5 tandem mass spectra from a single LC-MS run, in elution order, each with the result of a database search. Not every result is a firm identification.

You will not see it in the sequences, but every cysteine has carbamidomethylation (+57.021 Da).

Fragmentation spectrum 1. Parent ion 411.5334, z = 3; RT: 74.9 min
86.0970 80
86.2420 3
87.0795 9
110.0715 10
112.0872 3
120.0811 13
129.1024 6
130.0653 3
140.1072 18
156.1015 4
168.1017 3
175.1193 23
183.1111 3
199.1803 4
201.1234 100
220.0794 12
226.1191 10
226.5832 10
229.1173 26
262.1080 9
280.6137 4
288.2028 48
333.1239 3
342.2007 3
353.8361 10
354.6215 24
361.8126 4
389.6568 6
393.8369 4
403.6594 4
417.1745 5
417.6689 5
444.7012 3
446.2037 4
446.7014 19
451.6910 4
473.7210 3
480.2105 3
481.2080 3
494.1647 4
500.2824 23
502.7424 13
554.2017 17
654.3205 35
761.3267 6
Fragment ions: 175.1193 y1 | 288.2028 y2 | 389.6568 y6++ | 446.2037 y7++ | 502.7424 y8++ | 229.1173 b2 | 342.2007 b3 | 201.1234 a2 | 226.1191 int PQ | 86.0970 imm L/I | 112.0872 imm R-NH3
Hits:
1. DLLLPQPDLR with an iron(III) ion in place of three protons (+52.911 Da) (unlocalised): 90%
Source protein: Leucine-rich alpha-2-glycoprotein (LRG1, P02750) | Protein positions: 230-239 | Species: Homo sapiens

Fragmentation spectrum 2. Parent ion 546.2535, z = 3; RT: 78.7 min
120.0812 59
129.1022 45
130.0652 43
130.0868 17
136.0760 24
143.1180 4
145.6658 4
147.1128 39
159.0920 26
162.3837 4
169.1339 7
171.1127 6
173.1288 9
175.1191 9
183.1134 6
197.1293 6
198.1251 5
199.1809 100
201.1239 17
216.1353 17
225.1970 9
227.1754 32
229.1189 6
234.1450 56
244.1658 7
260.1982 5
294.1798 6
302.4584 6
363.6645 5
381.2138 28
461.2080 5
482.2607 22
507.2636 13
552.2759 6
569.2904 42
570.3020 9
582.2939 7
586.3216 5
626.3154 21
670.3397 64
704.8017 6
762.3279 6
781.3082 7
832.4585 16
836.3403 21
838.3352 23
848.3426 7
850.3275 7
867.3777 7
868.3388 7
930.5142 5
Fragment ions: 147.1128 y1 | 234.1450 y2 | 381.2138 y3 | 482.2607 y4 | 569.2904 y5 | 670.3397 y6 | 762.3279 y13++ | 227.1754 b2 | 781.3082 b6 | 868.3388 b7 | 129.1022 y1-H2O | 130.0868 y1-NH3 | 216.1353 y2-H2O | 850.3275 b7-H2O | 199.1809 a2 | 173.1288 int VT-CO | 183.1134 int VT-H2O | 201.1239 int VT | 120.0812 imm F | 159.0920 imm W
Hits:
1. LLDNWDSVTSTFSK + an aluminium ion in place of three protons (+23.958 Da) (site open): 90%
Source protein: Apolipoprotein A-I (APOA1, P02647) | Protein positions: 70-83 | Species: Homo sapiens

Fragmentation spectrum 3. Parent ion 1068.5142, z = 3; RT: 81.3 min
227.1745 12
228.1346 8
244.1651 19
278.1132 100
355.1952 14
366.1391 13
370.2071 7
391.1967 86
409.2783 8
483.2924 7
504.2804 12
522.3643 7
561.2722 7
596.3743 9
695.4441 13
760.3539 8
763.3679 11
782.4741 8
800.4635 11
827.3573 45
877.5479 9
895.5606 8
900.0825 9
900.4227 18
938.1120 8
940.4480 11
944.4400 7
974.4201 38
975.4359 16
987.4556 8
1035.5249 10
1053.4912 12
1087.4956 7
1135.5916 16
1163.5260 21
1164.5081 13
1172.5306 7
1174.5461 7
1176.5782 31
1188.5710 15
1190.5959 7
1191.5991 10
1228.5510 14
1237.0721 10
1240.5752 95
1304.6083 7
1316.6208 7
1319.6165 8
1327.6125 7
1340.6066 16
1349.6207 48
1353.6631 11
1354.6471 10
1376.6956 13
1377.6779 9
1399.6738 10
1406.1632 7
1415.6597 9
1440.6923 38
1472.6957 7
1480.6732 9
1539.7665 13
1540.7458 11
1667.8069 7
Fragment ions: 227.1745 b2 | 1399.6738 b25++
Hits:
1. LLLQ[+0.9840]M[+15.9949]DSSATAYGSTVSKRVAWHYDEEK isolated at M+1: 25%
2. LLLQM[+15.9949]DSSATAYGSTVSKRVAWHYDEEK isolated at M+2: 10%

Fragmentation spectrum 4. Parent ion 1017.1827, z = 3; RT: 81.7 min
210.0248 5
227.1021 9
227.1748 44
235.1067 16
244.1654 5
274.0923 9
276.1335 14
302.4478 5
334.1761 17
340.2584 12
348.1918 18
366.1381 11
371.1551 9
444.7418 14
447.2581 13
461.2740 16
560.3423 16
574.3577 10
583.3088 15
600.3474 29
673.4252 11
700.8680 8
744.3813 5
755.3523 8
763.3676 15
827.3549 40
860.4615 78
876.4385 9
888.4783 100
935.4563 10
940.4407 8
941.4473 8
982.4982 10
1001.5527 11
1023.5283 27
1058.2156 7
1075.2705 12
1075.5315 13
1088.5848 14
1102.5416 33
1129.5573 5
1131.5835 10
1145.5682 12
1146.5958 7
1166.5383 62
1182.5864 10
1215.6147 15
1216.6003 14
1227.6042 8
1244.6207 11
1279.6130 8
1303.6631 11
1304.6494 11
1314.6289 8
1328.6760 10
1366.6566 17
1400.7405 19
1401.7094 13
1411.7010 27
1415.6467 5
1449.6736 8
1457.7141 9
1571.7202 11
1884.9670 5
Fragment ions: 827.3549 y7 | 940.4407 y8 | 1166.5383 y10 | 1279.6130 y11 | 1366.6566 y12 | 276.1335 b2 | 1102.5416 b9 | 1215.6147 b10 | 1328.6760 b11 | 876.4385 y8-CH4SO | 982.4982 b17-NH3++ | 1244.6207 b22-H2O++ | 340.2584 int LLL | 941.4473 y8 iso1
Hits:
1. FQVDN[+0.9840]NNRLLLQQVSLPELPGEYSM[+15.9949]K: 25%
2. FQVDNNN[+0.9840]RLLLQQVSLPELPGEYSM[+15.9949]K: 25%
3. FQVDNN[+0.9840]NRLLLQQVSLPELPGEYSM[+15.9949]K: 20%
4. FQVDN[+0.9840]NNRLLLQQVSLPELP[+15.9949]GEYSMK: 15%
Source protein: Alpha-2-macroglobulin (A2M, P01023) | Protein positions: 1290-1315 | Species: Homo sapiens

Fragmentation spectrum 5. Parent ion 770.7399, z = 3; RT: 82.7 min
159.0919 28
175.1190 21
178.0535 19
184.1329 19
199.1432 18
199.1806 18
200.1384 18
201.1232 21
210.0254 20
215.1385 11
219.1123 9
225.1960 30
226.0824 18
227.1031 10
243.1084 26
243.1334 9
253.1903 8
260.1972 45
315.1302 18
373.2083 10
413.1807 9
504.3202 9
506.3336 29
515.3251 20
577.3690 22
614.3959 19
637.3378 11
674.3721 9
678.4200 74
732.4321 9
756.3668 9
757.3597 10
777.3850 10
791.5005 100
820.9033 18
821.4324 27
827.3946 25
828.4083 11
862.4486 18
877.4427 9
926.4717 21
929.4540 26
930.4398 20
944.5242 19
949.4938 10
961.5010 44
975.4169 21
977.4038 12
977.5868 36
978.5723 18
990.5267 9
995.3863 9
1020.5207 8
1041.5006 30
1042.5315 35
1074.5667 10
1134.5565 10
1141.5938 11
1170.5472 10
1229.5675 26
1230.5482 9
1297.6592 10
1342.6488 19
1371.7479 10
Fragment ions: 260.1972 y2 | 577.3690 y5 | 949.4938 y8 | 1020.5207 y9 | 777.3850 b6 | 961.5010 b8
Hits:
1. KYEQEVALRATAENEFVALK isolated at M+1: 50%
2. KYEQEVALRATAEN[+0.9840]EFVALK: 10%

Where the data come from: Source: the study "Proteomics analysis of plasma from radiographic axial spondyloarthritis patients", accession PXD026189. The sample was sourced from Homo sapiens. Plasma proteomics of biologic-naive axial spondyloarthritis patients before and during treatment with the TNF inhibitor adalimumab, sampled at baseline, day 3-5, week 2 and week 14. Patients were classified as responders or non-responders by ASAS20 at week 14 to find markers of treatment effect and response. Recorded for this sample: material: depleted plasma; time: baseline; treatment: none (pre-treatment); clinical group: axial spondyloarthritis, responder. The proteins had been digested by trypsin. Mass spectrometer: Q Exactive HF.